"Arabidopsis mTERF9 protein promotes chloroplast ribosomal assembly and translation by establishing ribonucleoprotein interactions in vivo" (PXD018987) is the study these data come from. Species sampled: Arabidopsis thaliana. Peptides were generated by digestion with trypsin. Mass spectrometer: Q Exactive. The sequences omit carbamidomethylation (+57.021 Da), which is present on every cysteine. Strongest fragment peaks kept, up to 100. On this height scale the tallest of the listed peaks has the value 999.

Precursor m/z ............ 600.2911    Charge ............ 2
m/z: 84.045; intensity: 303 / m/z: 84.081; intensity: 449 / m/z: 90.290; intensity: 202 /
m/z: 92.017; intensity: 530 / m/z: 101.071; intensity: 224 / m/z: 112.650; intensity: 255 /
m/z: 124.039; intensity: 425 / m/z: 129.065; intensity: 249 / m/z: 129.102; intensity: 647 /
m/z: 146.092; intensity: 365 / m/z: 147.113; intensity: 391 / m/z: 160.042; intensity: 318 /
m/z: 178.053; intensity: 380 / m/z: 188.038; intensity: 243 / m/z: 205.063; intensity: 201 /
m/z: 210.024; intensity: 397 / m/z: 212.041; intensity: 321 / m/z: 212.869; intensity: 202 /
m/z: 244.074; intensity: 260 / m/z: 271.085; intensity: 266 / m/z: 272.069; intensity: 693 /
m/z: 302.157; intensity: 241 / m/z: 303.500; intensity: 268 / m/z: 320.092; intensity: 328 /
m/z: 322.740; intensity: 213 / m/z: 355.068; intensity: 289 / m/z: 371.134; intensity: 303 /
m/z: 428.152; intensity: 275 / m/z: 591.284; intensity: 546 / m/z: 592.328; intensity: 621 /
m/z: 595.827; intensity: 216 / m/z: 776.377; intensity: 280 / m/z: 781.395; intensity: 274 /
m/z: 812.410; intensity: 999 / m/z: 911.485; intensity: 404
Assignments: y1 (147.113), y6 (592.328), y8 (812.410), y9 (911.485), y1-H2O (129.102), b2-H2O (271.085), b2-NH3 (272.069), b3-NH3 (371.134), b4-NH3 (428.152), a1 (101.071), prec-H2O++ (591.284), Q-NH3 immonium (84.045), K-NH3 immonium (84.081)
Best hit: QCVGYGTTSVK - good, 90%
Molecular formula: C50H82N14O18S; Calculated mass: 1198.5652 Da; Precursor mass error: +2.0 ppm; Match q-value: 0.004; Observed mass: 1198.568 Da; Residues whose order the peaks leave open: Q1-C2, G4-Y5, G6-V10